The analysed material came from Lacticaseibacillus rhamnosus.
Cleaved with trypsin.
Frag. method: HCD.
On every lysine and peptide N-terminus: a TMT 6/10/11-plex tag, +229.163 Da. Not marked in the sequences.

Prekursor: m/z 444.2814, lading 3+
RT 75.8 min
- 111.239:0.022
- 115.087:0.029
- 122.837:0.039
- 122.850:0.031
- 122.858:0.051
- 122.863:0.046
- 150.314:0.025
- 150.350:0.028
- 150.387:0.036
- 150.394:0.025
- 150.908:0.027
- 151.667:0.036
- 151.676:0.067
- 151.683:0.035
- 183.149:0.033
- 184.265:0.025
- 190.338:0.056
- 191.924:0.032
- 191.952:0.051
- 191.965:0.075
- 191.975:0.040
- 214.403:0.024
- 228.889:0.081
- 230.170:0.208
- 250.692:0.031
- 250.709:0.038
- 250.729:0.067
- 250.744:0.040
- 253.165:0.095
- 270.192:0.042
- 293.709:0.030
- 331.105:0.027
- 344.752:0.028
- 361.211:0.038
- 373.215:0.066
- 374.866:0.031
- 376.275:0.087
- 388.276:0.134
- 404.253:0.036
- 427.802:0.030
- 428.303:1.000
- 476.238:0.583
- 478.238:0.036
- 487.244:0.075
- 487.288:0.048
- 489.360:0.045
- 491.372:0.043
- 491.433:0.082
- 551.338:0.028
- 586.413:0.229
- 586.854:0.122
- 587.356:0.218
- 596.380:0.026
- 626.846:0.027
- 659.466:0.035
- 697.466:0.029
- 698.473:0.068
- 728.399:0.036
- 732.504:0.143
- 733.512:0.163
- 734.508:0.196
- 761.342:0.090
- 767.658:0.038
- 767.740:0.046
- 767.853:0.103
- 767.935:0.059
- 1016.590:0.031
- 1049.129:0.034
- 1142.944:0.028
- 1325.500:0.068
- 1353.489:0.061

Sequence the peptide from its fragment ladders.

Neutral precursor mass: 1329.822 Da, from m/z 444.2814 at charge 3+.

The y series is read from the C-terminus and starts from water plus a proton (19.018):
y1 376.275: +357.257 = K(+229.16)
y2 489.360: +113.085 = L/I
y3 586.413: +97.053 = P
Last y ion to MH+: 744.42 = residues not identified by this step

b-ion ladder, read starting at the N-terminus, from a single proton (1.007):
b1 361.211: +360.204 = M with the terminal +229.16
b2 476.238: +115.027 = D

The complement of y 586.413 lies 269.19 from b 476.238: a gap that could be L/I + R

The steps fix MD[gap 269.19]PLK, where a mass stands for residues that they leave open. L is written for L/I.

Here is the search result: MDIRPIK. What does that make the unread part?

- IR: calculated 269.185, observed 269.19
Peptide mass: 1329.821 Da (calculated).

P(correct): 0.90
Matched peaks:
  230.170 tag ion
  293.709 y3++
  361.211 b1
  373.215 b4++
  376.275 y1
  428.303 y5++
  476.238 b2
  489.360 y2
  586.413 y3
  728.399 b4-NH3